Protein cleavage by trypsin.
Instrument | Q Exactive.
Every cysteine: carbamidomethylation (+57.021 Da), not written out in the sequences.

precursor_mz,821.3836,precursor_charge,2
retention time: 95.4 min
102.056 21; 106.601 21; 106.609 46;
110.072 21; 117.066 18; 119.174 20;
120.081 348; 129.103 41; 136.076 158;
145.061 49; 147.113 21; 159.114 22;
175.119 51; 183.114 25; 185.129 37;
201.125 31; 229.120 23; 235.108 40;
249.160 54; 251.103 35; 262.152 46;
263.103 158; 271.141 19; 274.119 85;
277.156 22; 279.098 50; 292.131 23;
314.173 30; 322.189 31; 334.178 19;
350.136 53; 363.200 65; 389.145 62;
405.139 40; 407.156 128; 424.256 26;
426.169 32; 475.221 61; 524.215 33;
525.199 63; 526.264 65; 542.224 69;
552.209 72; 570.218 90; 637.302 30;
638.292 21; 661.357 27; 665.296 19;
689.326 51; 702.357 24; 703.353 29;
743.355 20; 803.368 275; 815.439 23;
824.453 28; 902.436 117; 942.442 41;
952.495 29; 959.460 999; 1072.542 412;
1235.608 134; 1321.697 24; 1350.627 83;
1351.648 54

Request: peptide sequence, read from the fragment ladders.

Converting the precursor at m/z 821.3836 (2+) to neutral mass gives 1640.753 Da.

y ions: C-terminus first, starting mass water plus a proton (19.018):
y1 175.119: +156.101 = R
y2 262.152: +87.033 = S
y3 363.200: +101.048 = T
y4 526.264: +163.064 = Y
y5 689.326: +163.062 = Y
y6 803.368: +114.042 = N
y7 902.436: +99.068 = V
y8 959.460: +57.024 = G
y9 1072.542: +113.082 = L/I
y10 1235.608: +163.066 = Y
y11 1350.627: +115.019 = D
Last y ion to MH+: 291.13 = a gap, perhaps Q + Y

b ladder, starting at 1.007 for a proton, read from the N-terminus:
b2 145.061: +144.054 = a gap, perhaps G + S
b3 292.131: +147.070 = F
b4 407.156: +115.025 = D
b5 570.218: +163.062 = Y

So far the sequence reads [144.054 Da]FDYLGVNYYTSR, with masses in place of the unread parts. Mass does not tell L from I, so L stands for either.

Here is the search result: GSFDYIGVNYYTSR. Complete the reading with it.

- GS: calculated 144.053, observed 144.054
The whole peptide comes to 1640.747 Da, against 1640.753 measured.

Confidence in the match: 99%
Matched peaks: a2 (117.066) | imm F (120.081) | imm Y (136.076) | b2 (145.061) | y1 (175.119) | internal SF (235.108) | internal YI-CO (249.160) | internal DY-CO (251.103) | y2 (262.152) | internal FD (263.103) | internal GVN (271.141) | b3-H2O (274.119) | internal YI (277.156) | internal DY (279.098) | b3 (292.131) | internal YIG (334.178) | internal SFD (350.136) | y3 (363.200) | b4-H2O (389.145) | b4 (407.156) | internal FDY (426.169) | y4 (526.264) | a5 (542.224) | b5-H2O (552.209) | b5 (570.218) | b6-H2O (665.296) | y5 (689.326) | y6 (803.368) | y7 (902.436) | y8-NH3 (942.442) | y8 (959.460) | y9 (1072.542) | y10 (1235.608) | y11 (1350.627)